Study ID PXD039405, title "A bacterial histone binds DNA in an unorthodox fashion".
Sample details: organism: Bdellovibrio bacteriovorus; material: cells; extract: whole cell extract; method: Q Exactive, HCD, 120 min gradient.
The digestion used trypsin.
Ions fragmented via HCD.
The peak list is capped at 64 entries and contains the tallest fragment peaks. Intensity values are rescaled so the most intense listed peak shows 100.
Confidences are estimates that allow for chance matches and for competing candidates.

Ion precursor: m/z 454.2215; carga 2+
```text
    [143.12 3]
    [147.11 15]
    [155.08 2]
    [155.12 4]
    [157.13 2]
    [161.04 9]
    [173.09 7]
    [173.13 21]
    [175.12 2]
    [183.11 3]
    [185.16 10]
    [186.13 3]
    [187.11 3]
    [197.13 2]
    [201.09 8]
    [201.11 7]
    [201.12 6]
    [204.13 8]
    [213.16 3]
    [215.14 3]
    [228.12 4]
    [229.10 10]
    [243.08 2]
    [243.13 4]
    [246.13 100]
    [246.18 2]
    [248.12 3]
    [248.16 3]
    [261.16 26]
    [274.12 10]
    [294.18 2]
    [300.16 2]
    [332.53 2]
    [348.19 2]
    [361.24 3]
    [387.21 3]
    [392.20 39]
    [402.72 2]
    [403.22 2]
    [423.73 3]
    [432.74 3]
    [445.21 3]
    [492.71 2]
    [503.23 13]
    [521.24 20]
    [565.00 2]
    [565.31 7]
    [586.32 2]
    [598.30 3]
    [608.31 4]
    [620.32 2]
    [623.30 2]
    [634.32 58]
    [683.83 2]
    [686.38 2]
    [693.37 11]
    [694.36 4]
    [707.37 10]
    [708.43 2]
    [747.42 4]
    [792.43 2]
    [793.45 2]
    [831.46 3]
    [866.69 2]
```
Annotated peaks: [(147.11, "y1+"), (204.13, "y2+"), (261.16, "y3+"), (392.20, "y4+"), (521.24, "y5+"), (634.32, "y6+"), (274.12, "b2+"), (387.21, "b3+"), (186.13, "y2-H2O+"), (187.11, "y2-NH3+"), (503.23, "y5-H2O+"), (246.13, "a2+"), (445.21, "prec-H2O++"), (215.14, "int IE-CO"), (243.13, "int IE")]
Peptide: C(cam)IIEMGGK
ID confidence: almost certain, 99%
Alternative assignments: nothing close
Molecular formula: C37H66N10O12S2; Monoisotopic mass: 906.4303 Da; Mass error: -2.1 ppm; Share of listed intensity explained: 60%; Bonds covered: 6 of 7